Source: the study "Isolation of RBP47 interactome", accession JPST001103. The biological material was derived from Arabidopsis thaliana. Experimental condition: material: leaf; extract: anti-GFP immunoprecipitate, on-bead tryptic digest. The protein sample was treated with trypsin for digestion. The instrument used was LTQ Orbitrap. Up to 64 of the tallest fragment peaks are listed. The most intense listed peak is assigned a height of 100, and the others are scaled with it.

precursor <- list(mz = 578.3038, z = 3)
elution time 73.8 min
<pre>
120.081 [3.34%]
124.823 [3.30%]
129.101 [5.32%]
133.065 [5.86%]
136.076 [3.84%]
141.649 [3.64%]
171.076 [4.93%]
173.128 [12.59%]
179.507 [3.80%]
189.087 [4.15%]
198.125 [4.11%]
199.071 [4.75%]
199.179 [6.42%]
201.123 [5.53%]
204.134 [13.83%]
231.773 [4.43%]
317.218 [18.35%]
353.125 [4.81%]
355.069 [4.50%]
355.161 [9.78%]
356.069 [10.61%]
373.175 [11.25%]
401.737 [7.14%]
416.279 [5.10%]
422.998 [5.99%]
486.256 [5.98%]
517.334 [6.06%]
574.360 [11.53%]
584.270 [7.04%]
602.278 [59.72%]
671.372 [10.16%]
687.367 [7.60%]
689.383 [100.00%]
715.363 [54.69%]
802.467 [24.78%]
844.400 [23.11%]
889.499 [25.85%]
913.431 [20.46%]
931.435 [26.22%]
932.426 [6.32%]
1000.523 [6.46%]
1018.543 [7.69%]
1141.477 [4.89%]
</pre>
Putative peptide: KSAEDAIESLN[Deamidated]GTVIGK
Probability correct: 99%
Could also be: none close
PTMs: deamidation on N11 | Formula: C73H125N19O29 | Mass error: +0.3 ppm | Intensity explained: 82% | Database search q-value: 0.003 | Neutral mass: 1731.890 Da | Order not shown by the fragments: K1-A6, T13-V14, G16-K17
Fragment ions: 129.101: y(1)-H2O, 173.128: int. SL-CO, 198.125: b(2)-H2O, 201.123: int. SL, 204.134: y(2), 317.218: y(3), 373.175: int. SLN[Deamidated]G, 401.737: y(8) 2+, 517.334: y(5), 574.360: y(6), 584.270: b(6)-H2O, 602.278: b(6), 671.372: y(7)-H2O, 687.367: a(7), 689.383: y(7), 715.363: b(7), 802.467: y(8), 844.400: b(8), 889.499: y(9), 913.431: b(9)-H2O, 931.435: b(9), 1000.523: y(10)-H2O, 1018.543: y(10)